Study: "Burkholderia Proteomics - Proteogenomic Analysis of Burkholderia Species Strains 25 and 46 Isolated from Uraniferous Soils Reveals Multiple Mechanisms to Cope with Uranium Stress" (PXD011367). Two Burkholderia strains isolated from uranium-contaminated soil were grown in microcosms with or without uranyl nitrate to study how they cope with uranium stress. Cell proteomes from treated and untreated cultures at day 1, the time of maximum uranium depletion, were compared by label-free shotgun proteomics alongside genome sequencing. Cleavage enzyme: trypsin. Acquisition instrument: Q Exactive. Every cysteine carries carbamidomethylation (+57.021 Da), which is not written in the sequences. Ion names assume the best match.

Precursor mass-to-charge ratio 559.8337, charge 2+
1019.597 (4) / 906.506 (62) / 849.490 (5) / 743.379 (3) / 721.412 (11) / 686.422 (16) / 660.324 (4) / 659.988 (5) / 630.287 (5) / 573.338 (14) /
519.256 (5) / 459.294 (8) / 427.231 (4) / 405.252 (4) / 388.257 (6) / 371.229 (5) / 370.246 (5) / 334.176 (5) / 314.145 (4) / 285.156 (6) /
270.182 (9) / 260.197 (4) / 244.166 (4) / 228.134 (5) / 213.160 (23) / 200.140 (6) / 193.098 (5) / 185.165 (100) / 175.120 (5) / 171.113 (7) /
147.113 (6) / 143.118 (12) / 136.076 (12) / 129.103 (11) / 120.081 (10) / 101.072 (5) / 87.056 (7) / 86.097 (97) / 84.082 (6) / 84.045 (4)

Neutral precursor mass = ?
Subtract 1.00728 from the m/z and multiply the result by 2: 1117.653 Da.

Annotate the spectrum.
imm(Q-NH3)	84.045
imm(K-NH3)	84.082
imm(L/I)	86.097
imm(N)	87.056
imm(Q)	101.072
y1-H2O	129.103
imm(Y)	136.076
int IG-CO	143.118
y1	147.113
int IG	171.113
a2	185.165
int LN-CO	200.140
b2	213.160
int LN	228.134
y2	260.197
b3	270.182
int NAQ	314.145
int IGY	334.176
y3-H2O	370.246
y3-NH3	371.229
y3	388.257
int LNAQ	427.231
y4	459.294
y5	573.338
y6	686.422
y7	849.490
y8	906.506
y9	1019.597

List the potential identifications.
VIGYLNAQLK
Chance of being right: 99%
Alternative assignments: none

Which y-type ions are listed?
y1, y2, y3, y4, y5, y6, y7, y8 and y9.